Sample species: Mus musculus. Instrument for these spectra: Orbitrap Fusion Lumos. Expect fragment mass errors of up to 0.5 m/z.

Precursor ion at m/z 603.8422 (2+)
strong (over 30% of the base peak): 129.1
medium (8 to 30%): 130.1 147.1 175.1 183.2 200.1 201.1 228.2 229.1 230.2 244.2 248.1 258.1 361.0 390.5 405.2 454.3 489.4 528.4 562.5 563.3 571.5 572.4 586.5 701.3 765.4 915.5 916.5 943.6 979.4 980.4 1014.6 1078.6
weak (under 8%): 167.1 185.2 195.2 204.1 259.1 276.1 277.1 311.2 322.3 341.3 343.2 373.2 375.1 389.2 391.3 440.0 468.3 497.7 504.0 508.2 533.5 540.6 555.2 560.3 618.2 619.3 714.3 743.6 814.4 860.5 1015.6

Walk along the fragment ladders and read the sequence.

Precursor record: m/z 603.8422 | charge 2+ | neutral mass 1205.670 Da.

Reading from the C-terminal end, the y series starts at water plus a proton (19.018):
y1 147.1: +128.1 = K/Q
y2 248.1: +101.0 = T
y3 361.0: +112.9 = L/I
y4 489.4: +128.4 = K/Q
y5 618.2: +128.8 = E
y6 765.4: +147.2 = a gap consistent with F, or M(+15.99)
y8 979.4: +214.0 = maybe D + V, or L/I + T; order not shown
y9 1078.6: +99.2 = V
From the final y ion to the whole peptide (MH+): 128.1 = K/Q

What the steps support is (K/Q)V{214.0}{147.2}E(K/Q)LT(K/Q); they leave the rest open. Any L could be I.

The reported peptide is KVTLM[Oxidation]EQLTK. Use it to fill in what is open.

TL weighs 214.132, for the gap of 214.0.
M[Oxidation] weighs 147.035, for the gap of 147.2.
Its calculated mass is 1205.669 Da, and the precursor gives 1205.670.

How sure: near certain, 99%
Interpreted peaks: 129.1 = y1-H2O, 147.1 = y1, 489.4 = y4, 200.1 = a2, 248.1 = y2, 572.4 = b5-NH3, 701.3 = b6-NH3, 979.4 = y8, 1078.6 = y9, 361.0 = y3, 765.4 = y6, 228.2 = b2, 230.2 = y2-H2O, 980.4 = y8+i, 860.5 = y7-H2O, 343.2 = y3-H2O, 618.2 = y5, 311.2 = b3-H2O